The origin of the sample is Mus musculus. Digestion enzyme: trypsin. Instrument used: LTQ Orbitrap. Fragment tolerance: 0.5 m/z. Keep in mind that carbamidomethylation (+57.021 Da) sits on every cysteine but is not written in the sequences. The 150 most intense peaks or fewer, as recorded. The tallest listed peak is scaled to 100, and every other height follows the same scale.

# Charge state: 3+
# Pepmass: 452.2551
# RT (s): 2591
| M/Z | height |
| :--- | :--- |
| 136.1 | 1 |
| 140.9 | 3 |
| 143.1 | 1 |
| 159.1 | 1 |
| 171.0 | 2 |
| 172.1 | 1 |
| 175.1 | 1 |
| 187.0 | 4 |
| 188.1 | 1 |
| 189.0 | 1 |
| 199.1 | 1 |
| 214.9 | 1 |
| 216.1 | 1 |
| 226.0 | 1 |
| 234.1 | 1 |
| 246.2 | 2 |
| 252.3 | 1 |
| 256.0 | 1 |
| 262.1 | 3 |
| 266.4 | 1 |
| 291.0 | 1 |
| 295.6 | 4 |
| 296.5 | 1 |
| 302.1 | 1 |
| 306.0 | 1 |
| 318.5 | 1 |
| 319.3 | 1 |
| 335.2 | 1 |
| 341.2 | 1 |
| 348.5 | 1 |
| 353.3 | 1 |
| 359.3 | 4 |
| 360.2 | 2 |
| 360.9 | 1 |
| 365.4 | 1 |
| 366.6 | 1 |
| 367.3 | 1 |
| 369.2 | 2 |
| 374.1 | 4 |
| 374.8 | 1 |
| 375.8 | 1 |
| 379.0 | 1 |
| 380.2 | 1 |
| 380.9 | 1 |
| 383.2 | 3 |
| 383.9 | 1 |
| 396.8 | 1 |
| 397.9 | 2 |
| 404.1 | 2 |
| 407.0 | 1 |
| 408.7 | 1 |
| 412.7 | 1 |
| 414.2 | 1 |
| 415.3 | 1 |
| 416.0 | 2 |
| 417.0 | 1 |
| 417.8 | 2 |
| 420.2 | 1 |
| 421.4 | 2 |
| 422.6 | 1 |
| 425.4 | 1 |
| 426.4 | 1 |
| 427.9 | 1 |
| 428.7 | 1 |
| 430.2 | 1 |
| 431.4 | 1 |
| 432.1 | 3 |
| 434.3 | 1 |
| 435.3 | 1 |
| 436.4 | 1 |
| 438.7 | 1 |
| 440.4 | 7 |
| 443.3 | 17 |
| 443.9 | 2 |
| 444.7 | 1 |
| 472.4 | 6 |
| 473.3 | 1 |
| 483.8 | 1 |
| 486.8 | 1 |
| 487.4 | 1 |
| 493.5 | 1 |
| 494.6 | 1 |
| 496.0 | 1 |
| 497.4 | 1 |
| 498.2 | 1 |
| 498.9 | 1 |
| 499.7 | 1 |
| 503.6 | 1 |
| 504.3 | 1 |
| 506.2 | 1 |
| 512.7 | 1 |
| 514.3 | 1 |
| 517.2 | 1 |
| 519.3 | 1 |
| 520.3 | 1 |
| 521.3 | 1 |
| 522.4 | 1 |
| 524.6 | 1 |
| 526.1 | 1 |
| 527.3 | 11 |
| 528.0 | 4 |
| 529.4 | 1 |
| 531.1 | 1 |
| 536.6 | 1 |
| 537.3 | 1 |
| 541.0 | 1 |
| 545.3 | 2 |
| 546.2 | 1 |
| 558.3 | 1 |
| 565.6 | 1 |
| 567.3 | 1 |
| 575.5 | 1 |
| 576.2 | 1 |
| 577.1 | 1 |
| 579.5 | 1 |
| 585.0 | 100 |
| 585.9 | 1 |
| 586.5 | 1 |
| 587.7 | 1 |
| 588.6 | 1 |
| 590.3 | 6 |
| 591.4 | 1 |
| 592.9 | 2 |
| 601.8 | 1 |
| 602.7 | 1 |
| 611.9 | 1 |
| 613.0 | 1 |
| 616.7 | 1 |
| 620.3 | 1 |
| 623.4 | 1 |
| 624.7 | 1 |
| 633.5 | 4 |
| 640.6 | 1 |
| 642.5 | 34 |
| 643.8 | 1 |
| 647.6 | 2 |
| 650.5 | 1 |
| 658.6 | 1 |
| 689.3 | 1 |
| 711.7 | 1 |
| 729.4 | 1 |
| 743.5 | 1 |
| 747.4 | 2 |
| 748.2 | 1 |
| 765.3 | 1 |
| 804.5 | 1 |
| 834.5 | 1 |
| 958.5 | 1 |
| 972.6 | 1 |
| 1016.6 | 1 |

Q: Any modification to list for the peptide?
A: Yes. Modification list: a heavy SILAC label on R5 and a heavy SILAC label on K12.

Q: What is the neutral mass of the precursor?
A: Neutral mass: 1353.743 Da; formula: (m/z − 1.00728) × 3.

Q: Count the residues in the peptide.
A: A total of 12 residues.

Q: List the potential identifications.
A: ADDGR[Label:13C(6)]PFPQVIK[Label:13C(6)] - very high

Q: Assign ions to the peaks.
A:
  590.3 y5+
  295.6 y5++
  527.3 y9++
  585.0 y10++
  642.5 y11++
  187.0 b2+
  359.3 b4+
  383.2 b7++
  432.1 b8++
  545.3 b10++
  633.5 y11-H2O++
  374.1 b7-H2O++
  591.4 y5+ M+1

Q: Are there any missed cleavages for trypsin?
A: Zero.

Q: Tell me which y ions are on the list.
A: y5, y9, y10 and y11.